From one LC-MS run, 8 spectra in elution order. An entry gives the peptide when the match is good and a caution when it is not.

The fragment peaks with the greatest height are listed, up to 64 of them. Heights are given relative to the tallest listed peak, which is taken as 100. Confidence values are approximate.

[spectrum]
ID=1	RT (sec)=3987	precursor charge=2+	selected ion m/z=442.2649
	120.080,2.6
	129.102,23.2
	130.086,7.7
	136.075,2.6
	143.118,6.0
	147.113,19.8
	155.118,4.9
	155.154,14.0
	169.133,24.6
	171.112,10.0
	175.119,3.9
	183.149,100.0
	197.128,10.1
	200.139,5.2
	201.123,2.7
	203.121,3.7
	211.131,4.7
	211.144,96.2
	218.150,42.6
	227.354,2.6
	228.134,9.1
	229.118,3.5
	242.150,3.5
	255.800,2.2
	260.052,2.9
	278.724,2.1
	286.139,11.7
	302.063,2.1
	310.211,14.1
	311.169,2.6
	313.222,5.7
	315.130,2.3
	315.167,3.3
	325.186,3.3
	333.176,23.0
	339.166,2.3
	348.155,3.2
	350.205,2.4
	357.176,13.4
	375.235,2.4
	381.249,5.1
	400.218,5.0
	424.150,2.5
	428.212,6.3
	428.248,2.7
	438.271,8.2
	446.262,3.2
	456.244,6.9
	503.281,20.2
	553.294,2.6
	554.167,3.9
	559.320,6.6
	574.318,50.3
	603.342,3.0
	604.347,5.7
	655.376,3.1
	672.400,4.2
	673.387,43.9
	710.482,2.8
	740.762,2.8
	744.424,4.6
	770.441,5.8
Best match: (+26)-LAVAGIDAK - 90%
Monoisotopic mass: 882.5175 Da
Intensity explained: 76%
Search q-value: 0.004
Peak assignments: 147.11 y1+ | 218.15 y2+ | 333.18 y3+ | 446.26 y4+ | 503.28 y5+ | 574.32 y6+ | 673.39 y7+ | 744.42 y8+ | 211.14 b2+ | 310.21 b3+ | 381.25 b4+ | 438.27 b5+ | 129.10 y1-H2O+ | 130.09 y1-NH3+ | 200.14 y2-H2O+ | 201.12 y2-NH3+ | 315.17 y3-H2O+ | 428.25 y4-H2O+ | 655.38 y7-H2O+ | 183.15 a2+ | 143.12 internal AV-CO | 171.11 internal AV | 228.13 internal VAG | 229.12 internal ID | 242.15 internal AVA | 286.14 internal GID | 357.18 internal AGID

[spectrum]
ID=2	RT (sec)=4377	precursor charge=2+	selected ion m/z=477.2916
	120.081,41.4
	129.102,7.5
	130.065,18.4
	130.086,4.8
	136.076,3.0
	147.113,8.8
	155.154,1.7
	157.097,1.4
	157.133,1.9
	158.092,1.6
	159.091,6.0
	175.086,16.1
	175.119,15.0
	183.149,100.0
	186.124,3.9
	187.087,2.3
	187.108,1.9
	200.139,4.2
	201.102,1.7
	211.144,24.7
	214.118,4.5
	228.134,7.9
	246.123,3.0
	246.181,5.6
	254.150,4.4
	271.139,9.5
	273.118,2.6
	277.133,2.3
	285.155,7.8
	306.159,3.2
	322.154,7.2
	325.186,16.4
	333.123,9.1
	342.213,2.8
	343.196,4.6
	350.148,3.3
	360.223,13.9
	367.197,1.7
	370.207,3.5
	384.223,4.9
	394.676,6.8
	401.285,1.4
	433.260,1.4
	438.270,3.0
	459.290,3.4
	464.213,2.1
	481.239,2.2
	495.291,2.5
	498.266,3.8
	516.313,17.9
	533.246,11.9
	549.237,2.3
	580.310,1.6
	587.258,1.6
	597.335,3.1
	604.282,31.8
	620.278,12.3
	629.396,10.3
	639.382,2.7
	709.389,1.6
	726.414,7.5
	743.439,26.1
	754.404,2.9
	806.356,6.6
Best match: (+26)-ALNLGVNVK - 85%; alternatively anything else - 15%
Monoisotopic mass: 952.5706 Da
Intensity explained: 56%
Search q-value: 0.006
Peak assignments: 147.11 y1+ | 246.18 y2+ | 360.22 y3+ | 459.29 y4+ | 516.31 y5+ | 629.40 y6+ | 743.44 y7+ | 211.14 b2+ | 325.19 b3+ | 438.27 b4+ | 495.29 b5+ | 129.10 y1-H2O+ | 130.09 y1-NH3+ | 342.21 y3-H2O+ | 343.20 y3-NH3+ | 726.41 y7-NH3+ | 183.15 a2+ | 157.10 internal GV | 186.12 internal VN-CO | 200.14 internal LN-CO | 214.12 internal VN | 228.13 internal LN | 271.14 internal GVN | 285.16 internal NLG | 370.21 internal GVNV | 384.22 internal NLGV

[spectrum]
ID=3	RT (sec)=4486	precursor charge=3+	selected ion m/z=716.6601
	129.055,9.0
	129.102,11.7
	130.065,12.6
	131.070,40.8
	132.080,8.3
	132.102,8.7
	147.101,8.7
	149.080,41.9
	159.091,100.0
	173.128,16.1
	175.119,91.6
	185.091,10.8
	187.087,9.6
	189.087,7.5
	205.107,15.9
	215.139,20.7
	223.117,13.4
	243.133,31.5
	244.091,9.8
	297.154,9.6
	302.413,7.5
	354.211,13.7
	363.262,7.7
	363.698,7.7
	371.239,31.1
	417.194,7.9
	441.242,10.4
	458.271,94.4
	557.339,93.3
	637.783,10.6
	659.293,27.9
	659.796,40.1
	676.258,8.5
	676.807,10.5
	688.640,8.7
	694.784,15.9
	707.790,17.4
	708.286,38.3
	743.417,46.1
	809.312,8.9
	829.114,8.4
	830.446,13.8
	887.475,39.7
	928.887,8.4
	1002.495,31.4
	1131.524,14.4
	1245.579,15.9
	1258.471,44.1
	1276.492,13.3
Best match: LENN(deam)GM(ox)VQNEDGSWVSPVR - 75%; alternatively LEN(deam)NGM(ox)VQNEDGSWVSPVR - 15%
Peak assignments (top candidate): 175.12 y1+ | 371.24 y3+ | 458.27 y4+ | 557.34 y5+ | 743.42 y6+ | 830.45 y7+ | 887.48 y8+ | 1002.50 y9+ | 1245.58 y11+ | 243.13 b2+ | 676.26 b6+ | 354.21 y3-NH3+ | 441.24 y4-NH3+ | 363.70 y6-NH3++ | 215.14 a2+ | 185.09 internal SP | 244.09 internal EN | 159.09 imm W

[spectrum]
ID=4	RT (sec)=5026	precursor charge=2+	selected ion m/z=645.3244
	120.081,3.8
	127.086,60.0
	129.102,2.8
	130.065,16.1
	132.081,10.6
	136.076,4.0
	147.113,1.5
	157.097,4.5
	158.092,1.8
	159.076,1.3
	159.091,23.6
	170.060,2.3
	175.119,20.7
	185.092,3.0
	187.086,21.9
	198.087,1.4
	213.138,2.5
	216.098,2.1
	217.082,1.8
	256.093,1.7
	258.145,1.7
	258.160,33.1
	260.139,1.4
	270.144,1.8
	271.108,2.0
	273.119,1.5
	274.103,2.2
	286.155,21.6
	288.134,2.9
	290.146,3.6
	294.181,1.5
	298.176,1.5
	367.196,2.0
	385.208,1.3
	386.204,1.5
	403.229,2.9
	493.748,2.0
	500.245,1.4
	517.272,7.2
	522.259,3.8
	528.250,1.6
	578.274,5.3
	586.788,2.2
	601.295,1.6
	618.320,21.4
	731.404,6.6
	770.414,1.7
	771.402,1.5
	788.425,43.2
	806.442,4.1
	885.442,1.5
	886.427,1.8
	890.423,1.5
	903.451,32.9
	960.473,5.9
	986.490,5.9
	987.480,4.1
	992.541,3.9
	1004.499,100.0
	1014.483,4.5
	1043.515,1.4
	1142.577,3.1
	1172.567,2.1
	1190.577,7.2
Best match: VWTDGLTNLDR - 99%
Monoisotopic mass: 1288.6412 Da
Intensity explained: 67%
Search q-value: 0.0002
Peak assignments: 175.12 y1+ | 290.15 y2+ | 403.23 y3+ | 517.27 y4+ | 618.32 y5+ | 731.40 y6+ | 788.43 y7+ | 903.45 y8+ | 1004.50 y9+ | 1190.58 y10+ | 286.16 b2+ | 158.09 y1-NH3+ | 273.12 y2-NH3+ | 386.20 y3-NH3+ | 500.25 y4-NH3+ | 601.30 y5-NH3+ | 770.41 y7-H2O+ | 771.40 y7-NH3+ | 885.44 y8-H2O+ | 886.43 y8-NH3+ | 986.49 y9-H2O+ | 987.48 y9-NH3+ | 493.75 y9-H2O++ | 1172.57 y10-H2O+ | 586.79 y10-H2O++ | 258.16 a2+ | 198.09 internal TN-H2O | 216.10 internal TN | 217.08 internal TD | 256.09 internal TDG-H2O | 260.14 internal WT-CO | 274.10 internal TDG | 288.13 internal WT | 159.09 imm W

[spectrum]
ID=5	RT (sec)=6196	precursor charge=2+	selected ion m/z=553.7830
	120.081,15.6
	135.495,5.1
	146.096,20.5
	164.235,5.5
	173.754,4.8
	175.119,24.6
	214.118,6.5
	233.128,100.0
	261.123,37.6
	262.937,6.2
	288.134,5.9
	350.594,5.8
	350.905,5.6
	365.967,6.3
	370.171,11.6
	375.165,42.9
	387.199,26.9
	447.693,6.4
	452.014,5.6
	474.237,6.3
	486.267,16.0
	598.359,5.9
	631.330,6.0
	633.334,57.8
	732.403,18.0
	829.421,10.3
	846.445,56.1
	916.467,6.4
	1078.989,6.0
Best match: (+26)-SFNVFVPDR - 85%; alternatively anything else - 15%
Monoisotopic mass: 1105.5556 Da
Intensity explained: 81%
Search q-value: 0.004
Peak assignments: 175.12 y1+ | 387.20 y3+ | 486.27 y4+ | 633.33 y5+ | 732.40 y6+ | 846.45 y7+ | 261.12 b2+ | 375.17 b3+ | 474.24 b4+ | 370.17 y3-NH3+ | 829.42 y7-NH3+ | 233.13 a2+ | 214.12 internal NV | 120.08 imm F

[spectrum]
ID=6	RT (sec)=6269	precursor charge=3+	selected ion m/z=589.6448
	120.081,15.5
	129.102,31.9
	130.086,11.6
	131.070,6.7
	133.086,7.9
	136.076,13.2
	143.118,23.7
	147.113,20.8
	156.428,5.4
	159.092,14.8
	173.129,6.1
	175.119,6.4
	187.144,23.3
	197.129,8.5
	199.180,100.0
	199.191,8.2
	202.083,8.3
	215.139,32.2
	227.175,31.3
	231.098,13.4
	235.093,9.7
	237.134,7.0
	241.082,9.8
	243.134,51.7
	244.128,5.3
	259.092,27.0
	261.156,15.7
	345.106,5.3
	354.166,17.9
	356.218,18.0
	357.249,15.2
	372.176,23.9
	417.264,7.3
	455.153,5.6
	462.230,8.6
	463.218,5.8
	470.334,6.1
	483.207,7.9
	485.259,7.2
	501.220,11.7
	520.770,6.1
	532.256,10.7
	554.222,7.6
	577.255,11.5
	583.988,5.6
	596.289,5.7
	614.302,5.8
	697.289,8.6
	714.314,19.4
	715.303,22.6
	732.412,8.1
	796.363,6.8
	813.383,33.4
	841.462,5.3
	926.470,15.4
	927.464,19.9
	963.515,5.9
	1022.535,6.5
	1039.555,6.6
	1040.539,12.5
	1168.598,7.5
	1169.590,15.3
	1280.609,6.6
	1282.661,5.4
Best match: no reliable match

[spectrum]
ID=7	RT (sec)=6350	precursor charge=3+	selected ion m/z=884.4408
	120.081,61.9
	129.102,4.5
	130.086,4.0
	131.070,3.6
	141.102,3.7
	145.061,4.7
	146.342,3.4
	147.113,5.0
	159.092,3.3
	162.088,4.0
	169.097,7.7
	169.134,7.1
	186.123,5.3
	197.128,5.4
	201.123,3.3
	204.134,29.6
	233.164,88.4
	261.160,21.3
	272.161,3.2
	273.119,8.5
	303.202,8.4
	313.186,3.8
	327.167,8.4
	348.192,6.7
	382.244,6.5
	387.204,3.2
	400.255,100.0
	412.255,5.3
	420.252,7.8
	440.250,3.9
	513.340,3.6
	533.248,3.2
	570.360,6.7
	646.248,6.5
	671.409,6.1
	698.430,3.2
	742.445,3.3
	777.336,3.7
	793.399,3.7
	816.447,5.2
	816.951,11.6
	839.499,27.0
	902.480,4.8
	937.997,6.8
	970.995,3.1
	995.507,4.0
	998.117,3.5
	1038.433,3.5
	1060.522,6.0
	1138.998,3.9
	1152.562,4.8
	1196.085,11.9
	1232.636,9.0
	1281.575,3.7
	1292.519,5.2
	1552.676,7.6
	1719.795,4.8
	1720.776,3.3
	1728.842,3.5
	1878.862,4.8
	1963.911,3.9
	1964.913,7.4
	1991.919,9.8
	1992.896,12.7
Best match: FISGQEDAGN(deam)NRFDFLPATGIPVGK - 85%; alternatively FISGQEDAGNN(deam)RFDFLPATGIPVGK - 15%
The doubt is over which residue is modified.
Monoisotopic mass: 2650.3027 Da
Intensity explained: 79%
Peak assignments (top candidate): 147.11 y1+ | 204.13 y2+ | 303.20 y3+ | 400.26 y4+ | 513.34 y5+ | 570.36 y6+ | 671.41 y7+ | 742.45 y8+ | 839.50 y9+ | 420.25 y9++ | 816.45 y15++ | 902.48 y17++ | 938.00 y18++ | 995.51 y19++ | 1152.56 y22++ | 1196.09 y23++ | 261.16 b2+ | 348.19 b3+ | 777.34 b7+ | 1552.68 b14+ | 129.10 y1-H2O+ | 130.09 y1-NH3+ | 186.12 y2-H2O+ | 382.24 y4-H2O+ | 387.20 b4-H2O+ | 233.16 a2+ | 141.10 internal PA-CO | 145.06 internal SG | 169.10 internal PA | 169.13 internal PV-CO | 197.13 internal PV | 201.12 internal IS | 272.16 internal TGI | 273.12 internal SGQ | 327.17 internal PATG | 440.25 internal PATGI | 533.25 internal N(deam)NRF | 120.08 imm F

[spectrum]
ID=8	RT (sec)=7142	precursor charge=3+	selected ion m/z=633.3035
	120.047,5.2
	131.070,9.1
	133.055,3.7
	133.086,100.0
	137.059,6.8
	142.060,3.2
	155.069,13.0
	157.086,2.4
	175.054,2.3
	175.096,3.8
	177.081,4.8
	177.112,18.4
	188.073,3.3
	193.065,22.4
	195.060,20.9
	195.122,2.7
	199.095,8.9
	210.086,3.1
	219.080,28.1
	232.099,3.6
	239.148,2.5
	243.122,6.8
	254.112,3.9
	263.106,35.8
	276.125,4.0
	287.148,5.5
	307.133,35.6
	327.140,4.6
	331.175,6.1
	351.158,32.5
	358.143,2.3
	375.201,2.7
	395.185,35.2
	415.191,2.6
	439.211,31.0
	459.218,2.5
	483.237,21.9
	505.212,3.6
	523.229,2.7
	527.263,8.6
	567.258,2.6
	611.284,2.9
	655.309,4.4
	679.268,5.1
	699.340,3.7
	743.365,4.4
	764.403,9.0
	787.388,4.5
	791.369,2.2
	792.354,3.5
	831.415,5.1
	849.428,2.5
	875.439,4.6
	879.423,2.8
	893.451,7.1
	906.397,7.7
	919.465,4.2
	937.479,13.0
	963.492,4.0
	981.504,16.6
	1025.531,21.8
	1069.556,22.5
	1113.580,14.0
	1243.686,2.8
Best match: N(deam)YRDELNIDPMEFIK - 55%; alternatively anything else - 45%
Peak assignments: 764.40 y6+ | 879.42 y7+ | 679.27 b5+ | 792.35 b6+ | 906.40 b7+

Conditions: Sample species: Marchantia polymorpha. Cleavage enzyme: trypsin. Tandem mass spectra were obtained on Orbitrap Exploris 480 by means of HCD fragmentation.